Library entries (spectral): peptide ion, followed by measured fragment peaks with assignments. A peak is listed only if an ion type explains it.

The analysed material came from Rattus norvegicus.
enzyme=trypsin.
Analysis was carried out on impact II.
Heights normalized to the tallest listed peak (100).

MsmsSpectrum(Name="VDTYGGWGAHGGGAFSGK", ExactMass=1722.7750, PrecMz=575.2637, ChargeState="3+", ions=[(187.107,20,"a2"),(215.104,39,"b2"),(237.124,65,"TY-CO internal"),(265.118,8,"TY internal"),(291.167,36,"y3"),(301.128,10,"GGW internal"),(316.151,15,"b3"),(409.198,27,"y9 2+"),(438.229,25,"y4"),(509.266,8,"y5"),(536.231,7,"b5"),(594.772,11,"y13 2+"),(614.781,10,"y14-NH3 2+"),(680.330,78,"y8"),(803.846,16,"y17-H2O 2+"),(817.394,54,"y9"),(888.428,23,"y10"),(945.450,57,"y11"),(1131.531,28,"y12"),(1245.574,100,"y14"),(1408.645,40,"y15"),(1509.670,41,"y16")])
Est. probability: 99%